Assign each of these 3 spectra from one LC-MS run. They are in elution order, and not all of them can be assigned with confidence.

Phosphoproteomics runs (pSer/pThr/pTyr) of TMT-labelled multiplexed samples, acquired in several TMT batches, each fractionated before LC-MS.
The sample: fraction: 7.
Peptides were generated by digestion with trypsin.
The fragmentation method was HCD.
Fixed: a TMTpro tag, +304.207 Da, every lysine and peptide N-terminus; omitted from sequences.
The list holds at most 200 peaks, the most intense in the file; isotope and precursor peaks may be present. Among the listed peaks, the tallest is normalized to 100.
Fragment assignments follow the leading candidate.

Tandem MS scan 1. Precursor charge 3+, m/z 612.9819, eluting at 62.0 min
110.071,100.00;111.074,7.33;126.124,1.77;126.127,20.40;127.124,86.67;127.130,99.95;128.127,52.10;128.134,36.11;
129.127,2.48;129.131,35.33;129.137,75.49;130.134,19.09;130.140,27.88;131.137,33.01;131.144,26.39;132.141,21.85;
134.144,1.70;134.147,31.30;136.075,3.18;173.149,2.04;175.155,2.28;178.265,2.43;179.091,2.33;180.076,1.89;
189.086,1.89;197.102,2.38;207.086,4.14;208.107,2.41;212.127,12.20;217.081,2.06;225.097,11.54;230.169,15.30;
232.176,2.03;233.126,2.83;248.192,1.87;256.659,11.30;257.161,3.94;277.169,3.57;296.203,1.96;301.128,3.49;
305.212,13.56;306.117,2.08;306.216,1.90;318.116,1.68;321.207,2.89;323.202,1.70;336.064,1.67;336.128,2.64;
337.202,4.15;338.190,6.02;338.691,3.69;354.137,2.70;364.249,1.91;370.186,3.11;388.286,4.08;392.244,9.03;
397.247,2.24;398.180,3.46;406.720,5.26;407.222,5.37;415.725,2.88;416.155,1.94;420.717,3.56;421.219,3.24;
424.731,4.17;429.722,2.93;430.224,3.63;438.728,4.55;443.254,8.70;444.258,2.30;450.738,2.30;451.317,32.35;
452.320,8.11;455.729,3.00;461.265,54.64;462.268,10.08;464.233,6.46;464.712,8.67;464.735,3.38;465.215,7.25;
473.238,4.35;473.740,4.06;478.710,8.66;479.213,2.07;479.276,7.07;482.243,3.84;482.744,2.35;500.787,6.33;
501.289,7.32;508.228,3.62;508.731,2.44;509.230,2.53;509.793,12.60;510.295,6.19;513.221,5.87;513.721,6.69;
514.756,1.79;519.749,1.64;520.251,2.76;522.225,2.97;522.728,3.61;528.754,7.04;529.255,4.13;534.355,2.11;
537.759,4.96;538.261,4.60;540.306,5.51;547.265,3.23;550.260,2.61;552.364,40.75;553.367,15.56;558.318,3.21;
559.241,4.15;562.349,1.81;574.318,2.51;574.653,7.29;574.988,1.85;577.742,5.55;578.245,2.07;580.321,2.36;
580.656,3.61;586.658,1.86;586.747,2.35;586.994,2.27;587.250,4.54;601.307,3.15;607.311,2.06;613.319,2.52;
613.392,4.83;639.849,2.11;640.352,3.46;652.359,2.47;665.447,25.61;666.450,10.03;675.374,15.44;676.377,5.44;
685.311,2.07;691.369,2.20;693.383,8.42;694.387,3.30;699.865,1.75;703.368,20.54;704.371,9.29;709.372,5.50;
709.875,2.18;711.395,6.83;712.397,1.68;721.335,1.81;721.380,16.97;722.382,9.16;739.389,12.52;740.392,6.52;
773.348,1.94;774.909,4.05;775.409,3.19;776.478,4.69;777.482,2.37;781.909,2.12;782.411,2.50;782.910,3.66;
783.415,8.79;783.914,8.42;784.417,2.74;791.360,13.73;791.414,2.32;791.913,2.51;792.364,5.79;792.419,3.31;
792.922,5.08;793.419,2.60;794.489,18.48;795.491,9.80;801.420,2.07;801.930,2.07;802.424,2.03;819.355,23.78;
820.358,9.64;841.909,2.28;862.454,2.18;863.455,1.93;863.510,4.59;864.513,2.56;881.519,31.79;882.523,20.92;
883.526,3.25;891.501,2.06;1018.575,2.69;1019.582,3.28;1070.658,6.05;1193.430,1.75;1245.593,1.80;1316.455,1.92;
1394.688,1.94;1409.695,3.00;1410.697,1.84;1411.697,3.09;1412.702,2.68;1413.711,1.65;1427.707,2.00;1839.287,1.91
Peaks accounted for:
110.071	imm(H)
127.130	reporter ion
127.124	reporter ion
129.137	reporter ion
461.265	b2-H3PO4
128.127	reporter ion
552.364	y2
128.134	reporter ion
129.131	reporter ion
131.137	reporter ion
451.317	y1
881.519	y5
134.147	reporter ion
130.140	reporter ion
131.144	reporter ion
665.447	y3
819.355	b4
132.141	reporter ion
882.523	y5 isotope
126.127	reporter ion
130.134	reporter ion
794.489	y4
721.380	b4-H3PO4
553.367	y2 isotope
791.360	a4
305.212	whole tag
509.793	y6^2+
225.097	int(HS)
462.268	b2-H3PO4 isotope
666.450	y3 isotope
795.491	y4 isotope
820.358	b4 isotope
722.382	b4-H3PO4 isotope
392.244	b1
478.710	b5^2+
452.320	y1 isotope
111.074	imm(H) isotope
501.289	y6-H2O^2+ isotope
513.721	b6-H2O^2+ isotope
500.787	y6-H2O^2+
510.295	y6^2+ isotope
513.221	b6-H2O^2+
792.364	a4 isotope
577.742	b7-H2O^2+
537.759	b7-H3PO4^2+
776.478	y4-H2O
538.261	b7-H3PO4^2+ isotope
863.510	y5-H2O
473.238	b6-H3PO4^2+
559.241	b2
207.086	int(HS-H2O)
473.740	b6-H3PO4^2+ isotope
580.656	parent-H3PO4^3+ isotope
522.728	b6^2+ isotope
301.128	int(YH)
398.180	int(PYH)
1019.582	y6 isotope
883.526	y5 2nd isotope
558.318	b3-H3PO4
136.075	imm(Y)
522.225	b6^2+
429.722	b5-H3PO4^2+
354.137	int(HSE)
1018.575	y6
336.128	int(HSE-H2O)
864.513	y5-H2O isotope
129.127	reporter ion
197.102	int(HS-CO)
777.482	y4-H2O isotope
580.321	parent-H3PO4^3+
586.747	b7^2+
639.849	y8^2+
534.355	y2-H2O
578.245	b7-H2O^2+ isotope
479.213	b5^2+ isotope
217.081	int(SE)
607.311	parent-NH3^3+
364.249	a1
306.216	whole tag isotope
189.086	int(SE-CO)
126.124	reporter ion
134.144	reporter ion
Candidates:
1. SS[Phospho]PYHSELTK (98%)
Error: -4.2 ppm
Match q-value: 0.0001

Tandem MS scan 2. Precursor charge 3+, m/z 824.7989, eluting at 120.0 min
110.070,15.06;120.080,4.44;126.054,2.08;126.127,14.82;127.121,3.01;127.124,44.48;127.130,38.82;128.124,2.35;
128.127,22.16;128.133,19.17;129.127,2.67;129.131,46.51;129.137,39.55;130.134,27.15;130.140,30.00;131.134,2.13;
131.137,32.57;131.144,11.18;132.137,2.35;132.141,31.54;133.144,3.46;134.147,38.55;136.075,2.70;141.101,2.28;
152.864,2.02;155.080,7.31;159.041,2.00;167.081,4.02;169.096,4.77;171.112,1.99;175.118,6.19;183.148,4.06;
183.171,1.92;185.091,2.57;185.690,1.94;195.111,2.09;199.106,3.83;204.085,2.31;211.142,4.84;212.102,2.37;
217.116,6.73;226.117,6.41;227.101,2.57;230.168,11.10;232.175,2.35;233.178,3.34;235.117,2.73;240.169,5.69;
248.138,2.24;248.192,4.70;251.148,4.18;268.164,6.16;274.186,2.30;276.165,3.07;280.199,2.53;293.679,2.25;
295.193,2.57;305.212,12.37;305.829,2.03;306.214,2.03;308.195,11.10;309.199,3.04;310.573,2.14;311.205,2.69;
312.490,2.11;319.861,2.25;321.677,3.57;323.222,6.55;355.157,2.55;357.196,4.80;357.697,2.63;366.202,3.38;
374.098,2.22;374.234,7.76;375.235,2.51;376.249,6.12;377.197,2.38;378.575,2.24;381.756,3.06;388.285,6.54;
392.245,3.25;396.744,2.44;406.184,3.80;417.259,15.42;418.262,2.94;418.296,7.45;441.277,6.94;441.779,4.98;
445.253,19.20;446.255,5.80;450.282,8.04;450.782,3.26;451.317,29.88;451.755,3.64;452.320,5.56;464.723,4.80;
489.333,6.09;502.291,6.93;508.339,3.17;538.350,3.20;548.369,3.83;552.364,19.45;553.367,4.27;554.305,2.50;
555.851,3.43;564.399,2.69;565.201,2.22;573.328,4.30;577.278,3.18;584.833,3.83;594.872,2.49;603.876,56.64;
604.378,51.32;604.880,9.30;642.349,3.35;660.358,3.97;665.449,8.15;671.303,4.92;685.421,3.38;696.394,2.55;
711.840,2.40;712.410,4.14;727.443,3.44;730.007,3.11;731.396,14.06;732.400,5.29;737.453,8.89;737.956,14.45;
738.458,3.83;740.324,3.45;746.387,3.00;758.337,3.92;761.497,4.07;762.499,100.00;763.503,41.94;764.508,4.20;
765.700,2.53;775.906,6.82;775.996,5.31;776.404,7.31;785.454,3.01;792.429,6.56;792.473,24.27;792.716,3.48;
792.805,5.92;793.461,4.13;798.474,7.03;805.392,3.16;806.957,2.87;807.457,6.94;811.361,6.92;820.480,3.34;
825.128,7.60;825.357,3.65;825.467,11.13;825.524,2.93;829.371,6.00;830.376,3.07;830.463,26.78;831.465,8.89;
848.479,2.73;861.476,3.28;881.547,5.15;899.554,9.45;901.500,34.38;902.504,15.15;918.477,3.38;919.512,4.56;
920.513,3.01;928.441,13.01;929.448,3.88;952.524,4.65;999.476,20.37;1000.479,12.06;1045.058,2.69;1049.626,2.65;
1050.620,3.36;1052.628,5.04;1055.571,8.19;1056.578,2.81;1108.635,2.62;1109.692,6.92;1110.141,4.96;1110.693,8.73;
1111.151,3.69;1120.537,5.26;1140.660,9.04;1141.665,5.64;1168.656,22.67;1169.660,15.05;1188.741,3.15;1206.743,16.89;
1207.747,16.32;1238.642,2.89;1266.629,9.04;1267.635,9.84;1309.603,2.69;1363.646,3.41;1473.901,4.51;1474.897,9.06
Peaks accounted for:
762.499	y4
603.876	y8^2+
604.378	y8^2+ isotope
129.131	reporter ion
127.124	reporter ion
763.503	y4 isotope
129.137	reporter ion
127.130	reporter ion
134.147	reporter ion
901.500	b7-H3PO4
131.137	reporter ion
132.141	reporter ion
130.140	reporter ion
451.317	y1
130.134	reporter ion
830.463	b6-H3PO4
1168.656	b10-H3PO4
128.127	reporter ion
999.476	b7
552.364	y2
445.253	int(PPLH)
128.133	reporter ion
1206.743	y8
1207.747	y8 isotope
902.504	b7-H3PO4 isotope
110.070	imm(H)
1169.660	b10-H3PO4 isotope
126.127	reporter ion
737.956	y11^2+ isotope
731.396	b5-H3PO4
928.441	b6
305.212	whole tag
1000.479	b7 isotope
131.144	reporter ion
308.195	int(LPP)
1267.635	b10 isotope
899.554	y5
604.880	y8^2+ 2nd isotope
1266.629	b10
737.453	y11^2+
831.465	b6-H3PO4 isotope
1110.693	y7 isotope
1055.571	b9-H3PO4
665.449	y3
450.282	y5^2+
155.080	int(PG)
441.277	y5-H2O^2+
502.291	b2-H3PO4
811.361	b5-H2O
1109.692	y7
226.117	int(APG)
268.164	int(VAP)
829.371	b5
446.255	int(PPLH) isotope
452.320	y1 isotope
732.400	b5-H3PO4 isotope
881.547	y5-H2O
441.779	y5-H2O^2+ isotope
671.303	b3
211.142	int(LP)
169.096	int(AP)
1473.901	y11
573.328	b3-H3PO4
553.367	y2 isotope
764.508	y4 2nd isotope
251.148	int(LH)
183.148	int(LP-CO)
660.358	b4-H3PO4
758.337	b4
929.448	b6 isotope
738.458	y11^2+ 2nd isotope
133.144	reporter ion
740.324	b4-H2O
450.782	y5^2+ isotope
1188.741	y8-H2O
830.376	b5 isotope
381.756	y4^2+
309.199	int(LPP) isotope
127.121	reporter ion
1238.642	a10
806.957	b14-H3PO4^2+
1056.578	b9-H3PO4 isotope
235.117	int(HP)
129.127	reporter ion
594.872	y8-H2O^2+
128.124	reporter ion
132.137	reporter ion
141.101	int(AP-CO)
131.134	reporter ion
195.111	int(PP)
306.214	whole tag isotope
171.112	int(AV)
Candidates:
1. S[Phospho]QASAVAPGLPPLHPLTK (95%)
Error: -2.0 ppm
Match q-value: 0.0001

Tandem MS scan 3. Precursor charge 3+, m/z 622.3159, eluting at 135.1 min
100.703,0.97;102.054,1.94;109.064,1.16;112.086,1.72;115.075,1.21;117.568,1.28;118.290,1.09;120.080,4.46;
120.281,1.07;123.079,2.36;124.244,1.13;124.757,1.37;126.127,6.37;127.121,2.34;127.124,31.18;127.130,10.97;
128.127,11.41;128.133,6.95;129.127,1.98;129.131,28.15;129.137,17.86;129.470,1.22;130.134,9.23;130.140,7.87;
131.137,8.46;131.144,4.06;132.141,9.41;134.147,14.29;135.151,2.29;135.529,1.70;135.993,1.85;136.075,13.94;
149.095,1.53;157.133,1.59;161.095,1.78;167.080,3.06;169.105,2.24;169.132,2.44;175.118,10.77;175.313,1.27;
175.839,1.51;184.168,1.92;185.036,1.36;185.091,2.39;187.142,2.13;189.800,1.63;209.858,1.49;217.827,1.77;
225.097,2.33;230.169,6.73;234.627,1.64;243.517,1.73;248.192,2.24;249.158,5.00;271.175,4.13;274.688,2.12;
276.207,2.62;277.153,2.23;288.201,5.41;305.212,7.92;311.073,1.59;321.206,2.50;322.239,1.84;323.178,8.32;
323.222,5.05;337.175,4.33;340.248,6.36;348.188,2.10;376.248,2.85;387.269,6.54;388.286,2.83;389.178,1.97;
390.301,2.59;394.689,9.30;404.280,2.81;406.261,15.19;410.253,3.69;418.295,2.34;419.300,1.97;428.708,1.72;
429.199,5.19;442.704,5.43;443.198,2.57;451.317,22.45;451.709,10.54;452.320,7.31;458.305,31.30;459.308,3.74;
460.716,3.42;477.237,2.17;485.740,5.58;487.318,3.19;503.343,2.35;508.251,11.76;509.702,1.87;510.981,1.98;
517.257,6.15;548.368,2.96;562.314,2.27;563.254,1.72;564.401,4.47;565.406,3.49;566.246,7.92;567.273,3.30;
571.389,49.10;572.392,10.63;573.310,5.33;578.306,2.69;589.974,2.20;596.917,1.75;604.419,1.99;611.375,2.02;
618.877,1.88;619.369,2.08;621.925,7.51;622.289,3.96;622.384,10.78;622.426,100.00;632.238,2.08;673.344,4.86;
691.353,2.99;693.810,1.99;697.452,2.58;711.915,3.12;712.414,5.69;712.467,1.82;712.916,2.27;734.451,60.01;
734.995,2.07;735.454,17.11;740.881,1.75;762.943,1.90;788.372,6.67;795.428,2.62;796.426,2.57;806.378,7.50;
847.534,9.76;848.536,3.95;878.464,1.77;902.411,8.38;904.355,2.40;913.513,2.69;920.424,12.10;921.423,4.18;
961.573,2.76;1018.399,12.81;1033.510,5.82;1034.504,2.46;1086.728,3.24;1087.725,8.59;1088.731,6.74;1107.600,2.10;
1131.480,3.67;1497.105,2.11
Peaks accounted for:
734.451	y6
571.389	y5
458.305	y4
127.124	reporter ion
129.131	reporter ion
129.137	reporter ion
735.454	y6 isotope
406.261	b1
134.147	reporter ion
136.075	imm(Y)
1018.399	b6
920.424	b6-H3PO4
128.127	reporter ion
127.130	reporter ion
175.118	y1
572.392	y5 isotope
847.534	y7
132.141	reporter ion
130.134	reporter ion
131.137	reporter ion
305.212	whole tag
130.140	reporter ion
806.378	b5-H3PO4
128.133	reporter ion
387.269	y3
126.127	reporter ion
1033.510	b7-H3PO4
288.201	y2
249.158	int(LY-CO)
921.423	b6-H3PO4 isotope
271.175	y2-NH3
131.144	reporter ion
848.536	y7 isotope
459.308	y4 isotope
1131.480	b7
691.353	b4-H3PO4
961.573	y8
1034.504	b7-H3PO4 isotope
904.355	b5
127.121	reporter ion
135.151	reporter ion
562.314	b3-H3PO4
277.153	int(LY)
348.188	int(YLA)
129.127	reporter ion
102.054	imm(E)
112.086	imm(R-NH3)
Candidates:
1. TS[Phospho]SEDNLYLAVLR (50%)
2. TSS[Phospho]EDNLYLAVLR (50%)